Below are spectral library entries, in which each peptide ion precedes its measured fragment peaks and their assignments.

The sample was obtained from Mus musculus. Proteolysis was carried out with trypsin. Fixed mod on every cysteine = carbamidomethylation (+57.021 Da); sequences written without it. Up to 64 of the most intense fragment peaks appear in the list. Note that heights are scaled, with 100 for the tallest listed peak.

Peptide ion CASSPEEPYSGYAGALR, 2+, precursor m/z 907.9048
101.071	2	?
102.055	3	imm E
110.071	7	?
113.071	4	?
126.055	3	?
129.102	5	?
133.043	17	a1
136.076	5	imm Y
138.055	6	?
141.065	9	?
147.112	3	?
168.064	3	?
175.119	11	y1
185.091	3	internal SP
187.053	3	?
199.108	8	internal PE-CO
204.080	29	a2
227.103	15	internal PE
232.075	36	b2
259.092	3	internal EE
288.202	4	y2
301.095	17	b3-H2O
314.134	5	internal SPE
319.107	21	b3
328.150	2	?
343.106	4	?
356.145	25	internal PEE
359.238	2	y3
360.133	3	?
370.117	7	?
388.128	21	b4-H2O
406.139	5	b4
416.262	6	y4
443.177	4	internal SPEE
446.261	4	?
453.193	2	?
487.298	8	y5
527.768	3	y10^2+
650.356	3	y6
696.332	3	y13-H2O^2+
705.339	10	y13^2+
707.383	10	y7
725.257	2	?
743.267	4	b7-H2O
787.395	5	?
794.413	12	y8
809.413	4	?
875.923	2	?
880.488	18	?
890.438	5	?
898.938	3	?
899.428	5	?
957.480	7	y9
1037.511	3	y10-NH3
1054.530	100	y10
1165.557	3	y11-H2O
1183.571	16	y11
1294.582	2	?
1312.626	6	y12
1339.680	4	?
1391.634	3	?
1409.668	49	y13
1496.706	8	y14
1583.731	8	y15
Assignment confidence: 99%

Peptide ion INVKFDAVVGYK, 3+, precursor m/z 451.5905
101.071	5	?
110.072	51	?
120.081	31	imm F
129.102	100	y1-H2O
130.086	20	y1-NH3
136.076	61	imm Y
141.102	7	?
143.118	14	?
147.113	39	y1
159.092	10	?
169.097	8	?
171.149	6	?
175.119	31	?
183.113	10	?
186.124	32	internal NV-CO
193.097	7	?
203.103	13	?
211.107	5	b2-NH3
214.083	8	?
214.118	8	internal NV
223.156	11	?
228.134	16	b2
228.170	6	internal VK
242.076	7	?
251.150	18	?
288.202	6	?
310.176	16	y2
334.140	5	internal FDA
367.198	52	y3
368.153	5	?
370.199	7	?
374.869	6	?
395.216	15	?
427.211	5	?
433.209	7	internal FDAV
436.728	6	?
462.233	8	internal KFDA
466.266	56	y4
485.250	18	?
490.253	7	?
493.271	6	?
505.272	5	y9-NH3^2+
513.783	21	y9^2+
548.318	20	?
561.304	11	?
564.312	6	?
565.332	11	y5
568.310	6	?
588.346	8	?
598.334	21	?
611.827	6	y11-NH3^2+
620.342	10	y11^2+
636.375	10	y6
660.371	6	?
675.345	5	?
692.365	7	?
717.394	6	b6
735.390	11	?
751.398	15	y7
774.414	6	?
788.431	12	b7
872.455	12	?
898.466	41	y8
1026.559	17	y9
Assignment confidence: 99%

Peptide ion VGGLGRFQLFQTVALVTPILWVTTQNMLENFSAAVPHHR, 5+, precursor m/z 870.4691
101.071	7	imm Q
120.081	32	imm F
130.065	10	?
136.075	15	?
159.092	57	imm W
175.119	14	y1
183.149	15	internal PI-CO
201.122	14	internal TV
211.144	17	internal PI
212.103	7	internal QT-H2O
230.113	7	internal QT
276.135	7	internal FQ
284.197	8	internal VAL
312.181	13	y2
324.228	14	internal PIL
385.243	8	internal TVAL
546.289	100	y4
594.318	7	?
602.332	8	b11^2+
643.851	25	b12-H2O^2+
645.353	14	y5
652.858	17	b12^2+
679.878	7	?
688.383	8	?
693.391	12	b13-H2O^2+
693.886	15	b13-NH3^2+
710.425	7	internal PILWVT
716.390	12	y6
728.905	9	b14-H2O^2+
737.905	19	b14^2+
787.439	13	y7
794.456	8	b15^2+
794.953	10	b15^2+ isotope
811.894	8	y14^2+
815.461	7	b8
874.458	15	y8
876.440	8	?
886.002	7	b17-NH3^2+
894.516	10	b17^2+
926.450	11	y16^2+
928.536	17	b9
968.449	8	y17-NH3^2+
976.971	38	y17^2+
1017.534	7	?
1018.508	8	?
1021.541	7	y9
1026.510	10	y18^2+
1027.023	23	?
1075.599	15	b10
1116.566	7	?
1119.555	25	y19^2+
1120.517	19	?
1121.669	8	?
1125.512	9	?
1135.563	10	y10
1136.592	7	?
1176.084	9	y20^2+
1203.666	7	b11
1264.618	10	y11
1265.638	8	?
1281.151	7	y22^2+
1281.657	16	y22^2+ isotope
1306.632	7	?
1332.185	7	?
Assignment confidence: 99%

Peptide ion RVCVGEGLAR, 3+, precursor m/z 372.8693
102.055	18	imm E
115.087	24	?
116.016	8	?
119.049	8	?
120.081	9	b2-NH3^2+
129.102	80	?
130.087	11	?
133.043	7	imm C(cam)
136.076	100	?
143.081	10	?
143.118	11	?
147.044	8	?
147.113	21	?
158.093	9	y1-NH3
173.128	8	?
175.119	36	y1
187.071	11	?
199.180	20	?
200.139	21	?
201.123	8	?
204.135	11	?
208.607	19	b3^2+
223.124	20	?
227.174	7	?
229.130	9	y2-NH3
244.144	10	?
246.156	29	y2
249.160	18	?
256.177	14	b2
273.202	9	?
274.186	14	?
287.007	8	?
307.144	7	?
325.197	11	?
348.188	19	?
355.071	9	?
356.705	9	?
357.068	16	?
359.237	17	y3
388.212	8	a3
416.206	48	b3
416.262	45	y4
445.241	16	?
454.276	15	?
468.257	17	?
472.327	7	?
473.328	11	?
487.281	18	a4
502.259	22	?
515.274	11	b4
517.270	7	?
518.276	37	?
527.290	8	y5-H2O
537.233	7	?
545.304	21	y5
546.294	7	?
561.335	7	?
572.297	23	b5
584.310	9	y6-H2O
602.323	24	y6
615.337	9	?
631.371	9	?
632.365	11	?
712.399	31	?
Assignment confidence: 99%

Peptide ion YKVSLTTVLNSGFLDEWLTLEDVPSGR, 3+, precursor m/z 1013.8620
110.071	5	?
120.081	27	imm F
129.102	22	?
130.065	7	?
132.081	5	?
136.076	16	imm Y
159.092	35	imm W
173.128	5	internal SL-CO
175.119	12	y1
185.092	4	internal PS
187.144	9	internal LT-CO
197.128	4	internal VP
200.139	4	internal LN-CO
201.123	10	internal SL
204.086	9	?
211.143	4	?
215.139	9	internal LT
228.134	8	internal LN
229.118	7	internal LD
243.133	5	internal LE
245.076	5	internal DE
272.175	7	?
284.160	7	internal VPS
288.202	5	?
292.165	8	b2
319.173	5	y3
358.162	8	internal LDE
391.232	4	b3
399.198	10	y4-NH3
416.225	100	y4
431.157	5	internal DEW
484.274	4	?
515.294	64	y5
535.302	5	?
591.347	4	b5
630.319	32	y6
692.404	6	b6
741.350	5	y7-H2O
747.366	4	?
759.362	51	y7
775.431	4	b7-H2O
793.446	6	b7
820.448	6	?
872.447	37	y8
874.488	6	b8-H2O
892.518	11	b8
893.534	6	?
941.447	4	?
948.460	4	?
955.490	5	y9-H2O
973.494	83	y9
1005.601	7	b9
1006.575	7	?
1068.554	5	y10-H2O
1086.579	35	y10
1119.621	5	b10
1263.656	4	?
1272.663	14	y11
1401.687	4	y12
1402.720	5	?
1411.752	4	?
1516.717	7	y13
1517.736	9	?
1768.933	6	?
Assignment confidence: 99%